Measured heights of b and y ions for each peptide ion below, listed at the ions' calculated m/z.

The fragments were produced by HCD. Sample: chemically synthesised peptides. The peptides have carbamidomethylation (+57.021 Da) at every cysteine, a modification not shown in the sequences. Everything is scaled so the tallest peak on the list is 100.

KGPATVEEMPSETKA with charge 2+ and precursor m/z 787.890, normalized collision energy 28
218.150=46% (y2)
319.198=40% (y3)
632.325=51% (y6)
683.372=16% (b7)
695.332=24% (y13++)
743.366=22% (b14++)
763.365=18% (y7)
812.415=30% (b8)
943.455=100% (b9)
1021.451=26% (y9)
1120.519=16% (y10)
1221.567=26% (y11)
1256.583=49% (b12)
1357.630=36% (b13)

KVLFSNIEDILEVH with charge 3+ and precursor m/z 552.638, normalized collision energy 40
156.077=100% (y1)
228.171=3% (b2)
255.145=51% (y2)
341.255=13% (b3)
384.188=23% (y3)
484.258=3% (y8++)
488.323=13% (b4)
497.272=32% (y4)
575.355=7% (b5)
610.356=10% (y5)
689.398=38% (b6)
725.383=16% (y6)
802.482=11% (b7)
854.425=9% (y7)
967.509=3% (y8)
1046.552=9% (b9)

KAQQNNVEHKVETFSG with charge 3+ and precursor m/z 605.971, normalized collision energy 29
110.071=10% (immonium H)
163.071=100% (y2)
200.139=9% (b2)
310.140=12% (y3)
328.198=7% (b3)
342.675=20% (b6++)
392.209=5% (b7++)
452.730=9% (y8++)
456.257=5% (b4)
525.260=18% (b9++)
570.299=9% (b5)
589.307=13% (b10++)
638.841=15% (b11++)
684.342=35% (b6)
703.363=37% (b12++)
753.887=47% (b13++)
767.393=6% (y7)
783.411=18% (b7)
827.421=82% (b14++)
844.405=21% (y15++)
904.452=18% (y8)
912.453=16% (b8)
1033.495=13% (y9)
1049.512=11% (b9)